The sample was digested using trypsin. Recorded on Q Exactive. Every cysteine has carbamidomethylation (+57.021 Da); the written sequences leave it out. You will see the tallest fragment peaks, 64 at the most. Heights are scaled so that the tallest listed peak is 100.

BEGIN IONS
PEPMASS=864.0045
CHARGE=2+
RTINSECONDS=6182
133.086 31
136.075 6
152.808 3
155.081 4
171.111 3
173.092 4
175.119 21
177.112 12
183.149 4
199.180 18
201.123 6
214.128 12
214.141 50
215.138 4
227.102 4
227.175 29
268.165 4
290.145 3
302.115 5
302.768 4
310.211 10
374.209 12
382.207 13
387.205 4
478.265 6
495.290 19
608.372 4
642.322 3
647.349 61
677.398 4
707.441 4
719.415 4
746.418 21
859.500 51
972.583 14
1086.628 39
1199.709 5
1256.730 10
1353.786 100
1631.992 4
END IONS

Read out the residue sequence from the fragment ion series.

Precursor record: m/z 864.0045 | charge 2+ | neutral mass 1725.994 Da.

From a start of water plus a proton (19.018), the y ions read from the C-terminal end:
y1 175.119: +156.101 = R
y2 290.145: +115.026 = D
y(n) 647.349: +357.204 = an unread stretch
y(n) 746.418: +99.069 = V
y(n) 859.500: +113.082 = L/I
y(n) 972.583: +113.083 = L/I
y(n) 1086.628: +114.045 = N
y(n) 1199.709: +113.081 = L/I
y(n) 1256.730: +57.021 = G
y(n) 1353.786: +97.056 = P
What is left from the last y ion to MH+: 373.22 = an unread stretch

b ladder as read from the N-terminus, with a proton (1.007) as the base:
b2 227.175: +226.168 = a gap consistent with L/I + L/I
b3 374.209: +147.034 = M(+15.99)

Together the steps give [gap 226.168]M(ox)PGLNLLV[gap 357.204]DR, with each open stretch written as its mass. Any L could be I.

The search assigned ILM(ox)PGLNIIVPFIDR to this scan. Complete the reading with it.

- IL: calculated 226.168, observed 226.168
- PFI: calculated 357.205, observed 357.204
Whole peptide: calculated 1725.985 Da, measured 1725.994.

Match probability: 0.99
Interpreted peaks: 175.119 -> y1 | 290.145 -> y2 | 647.349 -> y5 | 746.418 -> y6 | 859.500 -> y7 | 972.583 -> y8 | 1086.628 -> y9 | 1199.709 -> y10 | 1256.730 -> y11 | 1353.786 -> y12 | 677.398 -> y12(2+) | 227.175 -> b2 | 374.209 -> b3 | 310.211 -> b3-64 | 199.180 -> a2 | 155.081 -> int. PG | 171.111 -> int. GL | 268.165 -> int. PGL | 302.115 -> int. M(ox)PG | 382.207 -> int. PGLN | 495.290 -> int. PGLNI | 608.372 -> int. PGLNII